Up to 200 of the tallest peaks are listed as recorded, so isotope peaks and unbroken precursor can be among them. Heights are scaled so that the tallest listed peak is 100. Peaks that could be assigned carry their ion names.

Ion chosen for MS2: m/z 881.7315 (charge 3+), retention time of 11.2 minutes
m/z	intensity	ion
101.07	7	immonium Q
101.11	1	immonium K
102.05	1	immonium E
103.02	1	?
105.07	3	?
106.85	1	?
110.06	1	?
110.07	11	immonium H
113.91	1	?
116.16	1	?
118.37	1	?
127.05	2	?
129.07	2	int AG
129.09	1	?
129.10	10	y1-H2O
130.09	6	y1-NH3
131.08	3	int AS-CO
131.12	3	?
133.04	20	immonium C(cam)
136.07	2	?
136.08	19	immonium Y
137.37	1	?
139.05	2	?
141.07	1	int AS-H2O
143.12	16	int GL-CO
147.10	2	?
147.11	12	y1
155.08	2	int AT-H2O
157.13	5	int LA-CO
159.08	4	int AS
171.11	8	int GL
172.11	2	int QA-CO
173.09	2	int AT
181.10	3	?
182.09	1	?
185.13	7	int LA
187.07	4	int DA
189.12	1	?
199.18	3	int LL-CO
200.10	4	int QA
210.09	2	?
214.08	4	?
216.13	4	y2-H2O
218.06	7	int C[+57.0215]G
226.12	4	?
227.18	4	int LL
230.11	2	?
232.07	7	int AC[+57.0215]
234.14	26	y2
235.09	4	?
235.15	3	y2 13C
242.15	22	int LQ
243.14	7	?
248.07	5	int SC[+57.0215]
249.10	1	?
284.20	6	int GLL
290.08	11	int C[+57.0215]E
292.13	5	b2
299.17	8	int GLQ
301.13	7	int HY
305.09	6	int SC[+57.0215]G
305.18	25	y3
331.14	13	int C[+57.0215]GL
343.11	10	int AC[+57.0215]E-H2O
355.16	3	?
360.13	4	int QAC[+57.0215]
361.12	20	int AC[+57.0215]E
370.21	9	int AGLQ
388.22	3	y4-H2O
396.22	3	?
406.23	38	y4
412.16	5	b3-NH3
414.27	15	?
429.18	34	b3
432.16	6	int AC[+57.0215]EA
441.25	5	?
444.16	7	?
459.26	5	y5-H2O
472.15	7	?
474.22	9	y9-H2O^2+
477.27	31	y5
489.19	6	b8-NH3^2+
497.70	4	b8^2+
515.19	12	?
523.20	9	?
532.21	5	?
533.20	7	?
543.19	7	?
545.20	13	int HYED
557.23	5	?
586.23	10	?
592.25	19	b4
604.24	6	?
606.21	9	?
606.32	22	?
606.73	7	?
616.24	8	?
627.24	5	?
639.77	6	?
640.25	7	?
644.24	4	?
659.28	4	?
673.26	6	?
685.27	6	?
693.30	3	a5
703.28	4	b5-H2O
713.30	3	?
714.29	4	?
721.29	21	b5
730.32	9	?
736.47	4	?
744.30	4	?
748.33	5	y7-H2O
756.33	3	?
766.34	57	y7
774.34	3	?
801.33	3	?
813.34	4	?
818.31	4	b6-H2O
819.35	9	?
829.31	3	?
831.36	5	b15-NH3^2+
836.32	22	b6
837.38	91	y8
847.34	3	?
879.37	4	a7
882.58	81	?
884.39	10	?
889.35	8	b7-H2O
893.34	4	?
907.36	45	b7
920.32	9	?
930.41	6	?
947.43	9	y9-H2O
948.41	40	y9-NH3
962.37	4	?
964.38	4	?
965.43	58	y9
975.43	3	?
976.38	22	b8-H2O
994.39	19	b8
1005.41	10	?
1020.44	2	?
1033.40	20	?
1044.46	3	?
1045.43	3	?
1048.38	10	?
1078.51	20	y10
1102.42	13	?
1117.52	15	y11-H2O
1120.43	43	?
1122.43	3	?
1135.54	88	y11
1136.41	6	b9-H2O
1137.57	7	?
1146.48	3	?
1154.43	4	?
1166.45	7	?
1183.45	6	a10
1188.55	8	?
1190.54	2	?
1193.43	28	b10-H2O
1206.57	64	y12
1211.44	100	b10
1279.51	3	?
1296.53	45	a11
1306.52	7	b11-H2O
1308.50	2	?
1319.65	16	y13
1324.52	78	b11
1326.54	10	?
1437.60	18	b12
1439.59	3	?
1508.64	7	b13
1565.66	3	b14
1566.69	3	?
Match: YQHYEDASC[+57.0215]GLLAGLQAC[+57.0215]EATASK [0.99]
Modified residues: carbamidomethylation on C9 and carbamidomethylation on C18; Calculated mass: 2642.1741 Da; Mass error: -0.5 ppm; Intensity explained: 72%; Observed mass: 2642.173 Da

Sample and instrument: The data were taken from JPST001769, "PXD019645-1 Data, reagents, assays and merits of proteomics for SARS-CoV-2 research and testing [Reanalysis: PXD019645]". For digestion, trypsin was used. Data acquired on Orbitrap Fusion Lumos.